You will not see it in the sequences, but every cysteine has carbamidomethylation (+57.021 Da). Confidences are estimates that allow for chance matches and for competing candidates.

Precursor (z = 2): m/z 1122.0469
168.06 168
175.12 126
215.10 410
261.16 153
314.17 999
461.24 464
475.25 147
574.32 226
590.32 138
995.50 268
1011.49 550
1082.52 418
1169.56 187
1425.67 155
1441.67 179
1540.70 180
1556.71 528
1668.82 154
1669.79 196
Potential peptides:
1) DVVFLIDGSQSAGP(ox)EFQYVR	likely, 65%
Ion assignments: [(314.17, "b3"), (1011.49, "y8"), (1556.71, "y14"), (461.24, "b4"), (1082.52, "y9"), (215.10, "b2"), (574.32, "b5"), (1669.79, "y15"), (1169.56, "y10"), (1441.67, "y13"), (261.16, "int. FL"), (175.12, "y1")]

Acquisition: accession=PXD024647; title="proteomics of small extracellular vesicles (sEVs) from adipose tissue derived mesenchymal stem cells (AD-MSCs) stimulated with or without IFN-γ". Species of origin: Homo sapiens. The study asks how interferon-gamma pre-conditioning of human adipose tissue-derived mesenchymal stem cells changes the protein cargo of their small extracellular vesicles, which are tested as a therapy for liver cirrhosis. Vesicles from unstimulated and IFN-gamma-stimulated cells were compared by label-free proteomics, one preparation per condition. Passage 4 cells conditioned serum-free 48 h; supernatant cleared, 0.22 µm filtered, ultracentrifuged at 210,000 g and PBS-washed; DTT/iodoacetamide, trypsin digestion; nanoLC (L-column2 ODS, 50 cm) on Q Exactive Plus, Mascot and Scaffold spectral counting. Protease for the digest: trypsin.